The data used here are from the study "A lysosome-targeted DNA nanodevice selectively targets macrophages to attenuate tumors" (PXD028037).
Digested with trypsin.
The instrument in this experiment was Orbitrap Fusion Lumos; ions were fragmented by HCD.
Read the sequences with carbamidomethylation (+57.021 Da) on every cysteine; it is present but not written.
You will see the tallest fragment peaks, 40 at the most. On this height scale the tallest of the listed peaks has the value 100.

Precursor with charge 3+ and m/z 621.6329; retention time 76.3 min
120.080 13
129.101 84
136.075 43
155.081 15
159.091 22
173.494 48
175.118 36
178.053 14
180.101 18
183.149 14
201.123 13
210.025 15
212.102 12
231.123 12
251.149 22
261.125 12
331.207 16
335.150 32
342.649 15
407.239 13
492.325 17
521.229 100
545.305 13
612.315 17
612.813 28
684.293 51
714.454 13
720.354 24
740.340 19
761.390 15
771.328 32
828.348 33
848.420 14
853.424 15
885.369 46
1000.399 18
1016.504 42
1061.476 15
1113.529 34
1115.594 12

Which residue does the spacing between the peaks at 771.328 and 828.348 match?
The gap equals 57.020 and corresponds to glycine (G), which has a residue mass of 57.021.

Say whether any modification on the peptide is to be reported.
Negative.

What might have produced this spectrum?
  IKHLLEEDGGSYWCR 0.98

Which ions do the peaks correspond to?
521.229 y3, 684.293 y4, 885.369 y7, 136.075 imm. Y, 175.118 y1, 828.348 y6, 335.150 y2, 771.328 y5, 159.091 imm. W, 251.149 HL internal, 1000.399 y8, 492.325 b4, 342.649 y4++

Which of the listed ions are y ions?
y1, y2, y3, y4, y5, y6, y7 and y8.

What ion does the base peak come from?
mz=521.229; ion=y3; description=the last 3 residues (WCR), charge 1+

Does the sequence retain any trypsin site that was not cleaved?
Missed sites: 1, after K2.

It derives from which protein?
Embigin (Emb, P21995), residues 227 to 241.